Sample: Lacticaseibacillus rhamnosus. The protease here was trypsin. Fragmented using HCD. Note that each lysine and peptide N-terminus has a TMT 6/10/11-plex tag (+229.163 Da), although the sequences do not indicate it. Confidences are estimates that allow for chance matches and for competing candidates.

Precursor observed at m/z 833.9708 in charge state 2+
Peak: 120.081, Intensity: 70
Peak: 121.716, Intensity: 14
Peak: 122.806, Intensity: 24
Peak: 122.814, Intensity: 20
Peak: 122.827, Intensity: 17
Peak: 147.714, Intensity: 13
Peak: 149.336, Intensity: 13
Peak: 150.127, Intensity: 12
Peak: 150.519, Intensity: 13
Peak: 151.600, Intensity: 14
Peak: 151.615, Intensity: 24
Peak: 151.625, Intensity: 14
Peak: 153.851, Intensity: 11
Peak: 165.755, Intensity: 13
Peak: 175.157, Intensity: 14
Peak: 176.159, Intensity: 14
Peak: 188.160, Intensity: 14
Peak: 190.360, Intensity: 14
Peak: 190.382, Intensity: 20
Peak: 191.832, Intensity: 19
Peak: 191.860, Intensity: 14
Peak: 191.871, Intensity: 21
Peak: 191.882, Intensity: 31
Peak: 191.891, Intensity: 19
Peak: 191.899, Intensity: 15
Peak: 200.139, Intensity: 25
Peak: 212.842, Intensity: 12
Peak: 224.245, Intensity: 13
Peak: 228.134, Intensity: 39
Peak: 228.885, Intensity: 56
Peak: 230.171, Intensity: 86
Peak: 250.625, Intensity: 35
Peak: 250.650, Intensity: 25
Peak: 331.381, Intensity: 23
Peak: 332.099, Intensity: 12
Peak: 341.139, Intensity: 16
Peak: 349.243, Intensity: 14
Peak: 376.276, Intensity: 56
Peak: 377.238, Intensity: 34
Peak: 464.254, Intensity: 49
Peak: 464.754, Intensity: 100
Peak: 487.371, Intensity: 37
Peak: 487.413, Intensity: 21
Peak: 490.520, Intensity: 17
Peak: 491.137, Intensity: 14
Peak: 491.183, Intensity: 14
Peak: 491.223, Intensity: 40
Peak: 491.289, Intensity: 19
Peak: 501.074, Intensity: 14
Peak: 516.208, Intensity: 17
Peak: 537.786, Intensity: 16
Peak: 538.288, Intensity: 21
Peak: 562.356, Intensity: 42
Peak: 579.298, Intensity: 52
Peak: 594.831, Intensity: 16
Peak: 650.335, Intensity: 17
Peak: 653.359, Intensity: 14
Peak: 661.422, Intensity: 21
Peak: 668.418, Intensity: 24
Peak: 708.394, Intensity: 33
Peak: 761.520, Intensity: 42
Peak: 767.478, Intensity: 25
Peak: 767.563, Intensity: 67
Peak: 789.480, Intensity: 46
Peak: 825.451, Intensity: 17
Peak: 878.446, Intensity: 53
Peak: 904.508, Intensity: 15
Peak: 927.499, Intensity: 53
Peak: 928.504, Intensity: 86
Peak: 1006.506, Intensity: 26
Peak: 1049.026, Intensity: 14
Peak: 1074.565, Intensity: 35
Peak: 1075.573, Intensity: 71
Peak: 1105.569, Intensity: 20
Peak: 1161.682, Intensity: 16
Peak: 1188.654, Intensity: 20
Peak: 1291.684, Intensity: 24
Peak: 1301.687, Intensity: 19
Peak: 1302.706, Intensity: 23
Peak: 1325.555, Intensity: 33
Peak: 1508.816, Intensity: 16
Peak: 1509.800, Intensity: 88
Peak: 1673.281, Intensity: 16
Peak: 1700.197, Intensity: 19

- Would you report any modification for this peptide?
  No modification to report.

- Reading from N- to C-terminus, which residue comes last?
  Lysine (K).

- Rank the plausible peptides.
  FSDALDQVWK (high)

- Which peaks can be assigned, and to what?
    120.08 imm(F)
  230.17 cleaved tag
  349.24 a1
  376.28 y1
  377.24 b1
  562.36 y2
  579.30 b3
  650.34 b4
  661.42 y3
  789.48 y4
  825.45 prec-17(2+)
  878.45 b6
  904.51 y5
  1006.51 b7
  1105.57 b8

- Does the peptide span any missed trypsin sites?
  None present.

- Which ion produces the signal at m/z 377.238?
  For m/z 377.238, the assignment is b1: the first residue (F), charge 1+.

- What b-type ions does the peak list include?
  b1, b3, b4, b6, b7 and b8.